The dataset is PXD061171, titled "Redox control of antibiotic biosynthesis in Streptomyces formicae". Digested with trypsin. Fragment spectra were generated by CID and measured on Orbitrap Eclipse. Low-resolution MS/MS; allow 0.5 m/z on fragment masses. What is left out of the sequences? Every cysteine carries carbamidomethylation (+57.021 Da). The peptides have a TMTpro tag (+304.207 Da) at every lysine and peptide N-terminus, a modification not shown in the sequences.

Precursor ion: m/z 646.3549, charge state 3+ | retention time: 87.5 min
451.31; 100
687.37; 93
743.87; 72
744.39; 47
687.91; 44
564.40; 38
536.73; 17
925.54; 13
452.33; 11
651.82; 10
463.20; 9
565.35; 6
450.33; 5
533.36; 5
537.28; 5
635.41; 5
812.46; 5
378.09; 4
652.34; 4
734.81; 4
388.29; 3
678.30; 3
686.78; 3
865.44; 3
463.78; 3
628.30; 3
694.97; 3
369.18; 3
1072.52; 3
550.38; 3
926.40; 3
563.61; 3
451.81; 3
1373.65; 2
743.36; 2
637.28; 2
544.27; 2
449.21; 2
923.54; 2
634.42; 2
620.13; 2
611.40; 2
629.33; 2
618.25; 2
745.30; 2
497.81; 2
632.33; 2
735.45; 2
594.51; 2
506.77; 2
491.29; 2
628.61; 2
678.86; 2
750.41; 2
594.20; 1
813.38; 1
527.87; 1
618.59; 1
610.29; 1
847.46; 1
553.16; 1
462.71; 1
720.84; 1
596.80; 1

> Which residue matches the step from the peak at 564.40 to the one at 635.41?
gap=71.01; residue=alanine (A); residue mass=71.04

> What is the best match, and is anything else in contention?
TYDQLFDDALK - near certain, 99%

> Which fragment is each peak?
451.31 y1+
463.20 b5++
536.73 b6++
563.61 y7++
564.40 y2+
565.35 y2+ M+1
635.41 y3+
651.82 b8++
678.30 b9-H2O++
687.37 b9++
734.81 b10-H2O++
743.87 b10++
812.46 b4+
813.38 b4+ M+1
865.44 y5+
925.54 b5+
926.40 b5+ M+1
1072.52 b6+
1373.65 b9+

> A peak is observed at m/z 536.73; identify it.
The peak at m/z 536.73 is assigned to b6++, which represents the first 6 residues (TYDQLF), charge 2+.

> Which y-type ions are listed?
y1, y2, y3, y5 and y7.

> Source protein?
Extracellular solute-binding protein, family 1 (KY5_7383, A0A291QL28), residues 181 to 191.